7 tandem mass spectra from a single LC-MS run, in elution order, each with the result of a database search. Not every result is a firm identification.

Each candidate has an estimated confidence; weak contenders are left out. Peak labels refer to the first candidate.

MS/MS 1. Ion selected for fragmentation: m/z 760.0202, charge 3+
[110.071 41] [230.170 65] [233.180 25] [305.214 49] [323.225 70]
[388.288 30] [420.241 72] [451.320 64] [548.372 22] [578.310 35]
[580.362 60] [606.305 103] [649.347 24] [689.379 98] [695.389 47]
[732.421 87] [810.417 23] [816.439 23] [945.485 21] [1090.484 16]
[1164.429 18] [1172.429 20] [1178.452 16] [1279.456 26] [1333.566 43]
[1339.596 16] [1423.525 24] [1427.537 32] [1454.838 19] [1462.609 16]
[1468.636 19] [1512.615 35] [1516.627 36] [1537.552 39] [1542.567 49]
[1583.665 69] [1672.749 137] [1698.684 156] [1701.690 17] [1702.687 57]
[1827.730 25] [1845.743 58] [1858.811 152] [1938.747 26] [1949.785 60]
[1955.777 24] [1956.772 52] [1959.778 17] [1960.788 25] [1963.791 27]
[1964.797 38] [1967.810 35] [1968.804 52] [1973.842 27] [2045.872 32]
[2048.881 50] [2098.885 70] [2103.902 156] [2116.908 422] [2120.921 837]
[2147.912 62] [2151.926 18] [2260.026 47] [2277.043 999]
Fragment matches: 1698.684: b12, 1858.811: y13, 1672.749: y11, 606.305: b3, 420.241: b1, 1583.665: b11, 451.320: y1, 580.362: y2, 305.214: intact tag, 695.389: y3, 1333.566: y8, 578.310: a3, 1827.730: b13, 816.439: b5, 810.417: y4, 945.485: b6, 1468.636: b10, 1090.484: y6, 1339.596: b9, 1462.609: y9
Putative peptide: [TMTpro]-DGEPIENEEEDDEK[TMTpro] plus a sodium ion in place of a proton (+21.982 Da), site not determined
P(correct): 90%

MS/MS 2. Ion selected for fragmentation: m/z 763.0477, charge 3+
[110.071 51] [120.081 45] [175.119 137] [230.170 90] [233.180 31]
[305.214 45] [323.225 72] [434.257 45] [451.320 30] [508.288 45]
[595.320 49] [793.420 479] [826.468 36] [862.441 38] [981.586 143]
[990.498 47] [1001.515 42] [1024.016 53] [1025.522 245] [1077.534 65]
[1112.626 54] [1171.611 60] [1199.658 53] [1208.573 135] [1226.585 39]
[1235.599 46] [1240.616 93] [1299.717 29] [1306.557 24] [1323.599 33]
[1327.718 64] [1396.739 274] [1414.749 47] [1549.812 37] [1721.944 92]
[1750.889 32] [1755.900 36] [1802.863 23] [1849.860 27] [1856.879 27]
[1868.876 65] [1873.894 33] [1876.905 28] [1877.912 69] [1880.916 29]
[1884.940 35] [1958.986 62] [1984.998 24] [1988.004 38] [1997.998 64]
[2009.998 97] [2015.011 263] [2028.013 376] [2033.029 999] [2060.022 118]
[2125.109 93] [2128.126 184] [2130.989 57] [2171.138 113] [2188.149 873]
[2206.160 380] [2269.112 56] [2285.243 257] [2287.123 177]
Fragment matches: 793.420: y7, 1396.739: b7-H3PO4, 2287.123: p, 981.586: b3, 175.119: y1, 1208.573: y11-H3PO4, 1077.534: y10-H3PO4, 1327.718: b6, 1112.626: b4, 1199.658: b5, 595.320: y5, 990.498: y9-H3PO4, 305.214: intact tag, 434.257: b1, 120.081: imm. F, 508.288: y4, 862.441: y8-H3PO4, 1755.900: y13-H3PO4, 1323.599: y12-H3PO4, 1299.717: a6, 1849.860: b11-NH3, 1306.557: y11
Putative peptide: [TMTpro]-EK[TMTpro]DMSQS[Phospho]PTSSFVR
P(correct): 98%
Monoisotopic mass: 2286.1212 Da
Order not fixed by the main ion series: K2-D3, P8-T9, S11-V13

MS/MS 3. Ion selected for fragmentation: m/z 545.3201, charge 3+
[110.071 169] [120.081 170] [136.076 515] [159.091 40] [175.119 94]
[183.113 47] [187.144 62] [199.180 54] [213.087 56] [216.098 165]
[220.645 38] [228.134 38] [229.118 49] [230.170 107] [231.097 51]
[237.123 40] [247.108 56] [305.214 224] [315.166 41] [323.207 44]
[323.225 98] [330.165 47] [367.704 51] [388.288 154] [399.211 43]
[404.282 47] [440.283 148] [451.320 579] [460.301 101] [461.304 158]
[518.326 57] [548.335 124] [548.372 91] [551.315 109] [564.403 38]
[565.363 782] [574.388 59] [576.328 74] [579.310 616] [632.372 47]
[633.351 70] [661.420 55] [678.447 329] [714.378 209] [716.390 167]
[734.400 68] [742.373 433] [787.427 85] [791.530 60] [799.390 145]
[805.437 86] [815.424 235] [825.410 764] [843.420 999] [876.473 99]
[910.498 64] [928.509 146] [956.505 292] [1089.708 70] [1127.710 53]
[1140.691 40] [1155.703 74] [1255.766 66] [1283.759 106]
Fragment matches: 843.420: b4, 565.363: y2, 825.410: b4-H2O, 579.310: b2, 451.320: y1, 136.076: imm. Y, 742.373: b3, 678.447: y3, 956.505: b5, 815.424: a4, 305.214: intact tag, 714.378: a3, 928.509: a5, 548.335: y2-NH3, 551.315: a2, 791.530: y4, 661.420: y3-NH3, 228.134: int. LN
Putative peptide: [TMTpro]-Q[Ammonia-loss]YYTLLNK[TMTpro]
P(correct): 75%
Other contenders: something else (25%)

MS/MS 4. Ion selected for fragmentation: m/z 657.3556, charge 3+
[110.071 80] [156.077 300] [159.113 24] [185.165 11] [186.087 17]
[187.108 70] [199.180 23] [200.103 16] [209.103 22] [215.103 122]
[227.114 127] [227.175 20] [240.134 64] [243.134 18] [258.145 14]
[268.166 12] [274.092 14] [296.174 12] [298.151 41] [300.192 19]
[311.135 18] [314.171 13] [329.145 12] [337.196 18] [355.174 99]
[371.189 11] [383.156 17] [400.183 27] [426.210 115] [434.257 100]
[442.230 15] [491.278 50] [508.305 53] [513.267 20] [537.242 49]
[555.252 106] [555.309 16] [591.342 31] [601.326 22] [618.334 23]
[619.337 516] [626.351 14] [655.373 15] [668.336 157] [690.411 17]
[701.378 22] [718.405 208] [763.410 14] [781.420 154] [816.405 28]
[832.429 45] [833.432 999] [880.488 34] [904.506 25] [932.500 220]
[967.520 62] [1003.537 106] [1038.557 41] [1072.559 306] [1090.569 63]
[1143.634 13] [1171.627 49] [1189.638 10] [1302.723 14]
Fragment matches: 833.432: b5, 619.337: b3, 1072.559: b8-H2O, 156.077: y1, 932.500: b6, 718.405: b4, 668.336: y7, 781.420: y8, 227.114: y2, 215.103: int. VD, 426.210: y5, 1003.537: b7, 555.252: y6, 434.257: b1, 355.174: y4, 110.071: imm. H, 187.108: int. SV, 240.134: int. VAS-H2O, 1090.569: b8, 967.520: y10, 491.278: b2, 537.242: y6-H2O, 1171.627: b9-H2O, 1038.557: y11, 298.151: y3, 880.488: y9, 591.342: a3, 816.405: b5-NH3, 400.183: int. GQVD, 904.506: a6, 159.113: int. SV-CO, 199.180: int. LL-CO, 701.378: b4-NH3, 209.103: y2-H2O, 601.326: b3-H2O, 227.175: int. LL, 300.192: int. SVL, 243.134: int. LE, 186.087: int. GQ, 690.411: a4, 200.103: int. AGA, 442.230: int. QVDV, 1302.723: b10, 258.145: int. VAS, 763.410: y8-H2O, 314.171: int. VDV, 329.145: int. EAGA, 1189.638: b9
Putative peptide: [TMTpro]-EGQVDVASVLLEAGAAH
P(correct): 99%
Monoisotopic mass: 1969.0441 Da
Order not fixed by the main ion series: none

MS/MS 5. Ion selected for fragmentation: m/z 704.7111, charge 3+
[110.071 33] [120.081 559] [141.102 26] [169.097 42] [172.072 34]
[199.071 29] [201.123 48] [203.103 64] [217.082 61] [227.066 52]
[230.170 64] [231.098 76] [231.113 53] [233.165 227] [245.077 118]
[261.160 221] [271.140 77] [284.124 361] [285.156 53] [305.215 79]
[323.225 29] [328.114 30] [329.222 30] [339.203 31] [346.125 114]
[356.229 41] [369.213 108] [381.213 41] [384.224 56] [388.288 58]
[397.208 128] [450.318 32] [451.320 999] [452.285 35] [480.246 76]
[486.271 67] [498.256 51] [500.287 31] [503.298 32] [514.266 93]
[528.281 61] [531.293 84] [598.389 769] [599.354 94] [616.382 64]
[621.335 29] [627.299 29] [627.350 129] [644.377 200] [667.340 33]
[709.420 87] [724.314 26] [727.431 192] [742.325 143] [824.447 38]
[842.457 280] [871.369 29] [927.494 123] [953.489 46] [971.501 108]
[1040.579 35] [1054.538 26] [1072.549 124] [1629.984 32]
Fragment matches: 451.320: y1, 598.389: y2, 120.081: imm. F, 284.124: int. PAD, 842.457: y4, 233.165: a2, 261.160: b2, 644.377: b6, 727.431: y3, 627.350: b6-NH3, 397.208: int. LPAD, 1072.549: y6, 927.494: b9, 245.077: int. ED, 346.125: int. TED, 971.501: y5, 514.266: b5-NH3, 709.420: y3-H2O, 531.293: b5, 305.215: intact tag, 271.140: int. VGN, 231.098: int. TE, 616.382: a6, 203.103: int. TE-CO, 217.082: int. ED-CO, 384.224: int. VGNL, 285.156: int. GNL, 227.066: int. ED-H2O, 498.256: int. PADIT, 953.489: y5-H2O, 169.097: int. PA, 824.447: y4-H2O, 1040.579: b10, 172.072: int. GN, 503.298: a5, 328.114: int. TED-H2O, 627.299: int. PADITE, 141.102: int. PA-CO, 1054.538: y6-H2O
Putative peptide: LFVGNLPADITEDEFK[TMTpro]
P(correct): 99%
Monoisotopic mass: 2111.1111 Da
Order not fixed by the main ion series: L1-F2, V3-N5, P7-D9

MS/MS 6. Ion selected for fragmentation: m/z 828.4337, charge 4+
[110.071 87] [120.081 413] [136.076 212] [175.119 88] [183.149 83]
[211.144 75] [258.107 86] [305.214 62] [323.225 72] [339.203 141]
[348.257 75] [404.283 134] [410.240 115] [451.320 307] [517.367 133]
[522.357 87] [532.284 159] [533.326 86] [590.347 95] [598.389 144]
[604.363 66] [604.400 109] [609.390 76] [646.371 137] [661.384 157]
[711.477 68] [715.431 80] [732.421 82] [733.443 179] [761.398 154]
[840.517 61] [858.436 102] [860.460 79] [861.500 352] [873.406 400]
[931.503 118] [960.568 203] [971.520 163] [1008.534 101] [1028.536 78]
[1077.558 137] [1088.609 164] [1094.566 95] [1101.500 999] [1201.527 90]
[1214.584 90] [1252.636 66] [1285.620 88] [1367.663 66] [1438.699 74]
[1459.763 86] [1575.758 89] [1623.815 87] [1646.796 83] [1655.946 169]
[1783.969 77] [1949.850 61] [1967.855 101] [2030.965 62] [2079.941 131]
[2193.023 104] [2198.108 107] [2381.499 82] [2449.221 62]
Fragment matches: 1101.500: y10, 873.406: y8, 861.500: b5, 960.568: b6, 733.443: b4, 532.284: y5, 339.203: int. PLQ, 404.283: b1, 517.367: b2, 410.240: int. PLQA, 604.400: b3, 1214.584: y11, 175.119: y1, 1285.620: y12, 1623.815: y15, 1459.763: b11-H2O, 715.431: b4-H2O, 305.214: intact tag
Putative peptide: [TMTpro]-VLSEQVEGETTPLPLQALPMPEN[Deamidated]GAQTR
P(correct): 85%
Other contenders: something else (15%)
Monoisotopic mass: 3309.7087 Da
Order not fixed by the main ion series: E7-L13, P14-Q16, P19-M20, P21-N23, G24-T27

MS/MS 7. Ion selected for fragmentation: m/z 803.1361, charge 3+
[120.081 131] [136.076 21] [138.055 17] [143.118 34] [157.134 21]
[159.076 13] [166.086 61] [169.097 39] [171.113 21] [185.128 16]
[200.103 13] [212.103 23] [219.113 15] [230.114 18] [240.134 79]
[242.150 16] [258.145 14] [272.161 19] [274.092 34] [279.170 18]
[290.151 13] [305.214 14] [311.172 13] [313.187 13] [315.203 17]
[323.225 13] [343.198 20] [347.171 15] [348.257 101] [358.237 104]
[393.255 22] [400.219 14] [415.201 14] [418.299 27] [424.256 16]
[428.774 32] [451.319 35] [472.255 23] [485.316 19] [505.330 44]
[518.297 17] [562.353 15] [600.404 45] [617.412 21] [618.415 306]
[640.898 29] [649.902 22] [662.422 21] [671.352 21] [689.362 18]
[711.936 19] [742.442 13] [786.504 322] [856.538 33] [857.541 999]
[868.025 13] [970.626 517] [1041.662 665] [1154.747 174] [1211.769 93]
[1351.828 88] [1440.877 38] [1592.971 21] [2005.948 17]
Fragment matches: 857.541: b6, 1041.662: b8, 970.626: b7, 786.504: b5, 618.415: b3, 1154.747: b9, 120.081: imm. F, 1211.769: b10, 1351.828: b12-H2O, 240.134: int. PAA, 166.086: y1, 600.404: b3-H2O, 505.330: b2, 169.097: int. PA, 1440.877: b13, 143.118: int. LG-CO, 418.299: b1, 212.103: int. SAA-H2O, 1592.971: b15-H2O, 171.113: int. LG, 157.134: int. AL-CO, 343.198: int. SAAL, 272.161: int. TGL, 230.114: int. SAA, 279.170: y2, 242.150: int. ALG, 185.128: int. AL, 424.256: int. PAALA, 219.113: int. AF, 347.171: int. GAAF, 305.214: intact tag, 258.145: int. LGS, 159.076: int. SA, 313.187: int. AALG, 290.151: int. AAF, 200.103: int. GAA
Putative peptide: [TMTpro]-LSIPAALALGSAALGAAFATGLF
P(correct): 99%
Monoisotopic mass: 2406.3847 Da
Order not fixed by the main ion series: P4-A5, S11-A13, L14-G21

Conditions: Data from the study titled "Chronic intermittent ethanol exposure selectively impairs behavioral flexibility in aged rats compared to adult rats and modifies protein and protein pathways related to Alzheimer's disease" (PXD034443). Sample organism: Rattus norvegicus. Experimental condition: material: hippocampus; time: young adult (8 weeks old at start); tmt mix: ethanol gavage and water gavage rats; fraction: 19. enzyme=trypsin. MS used: Q Exactive HF.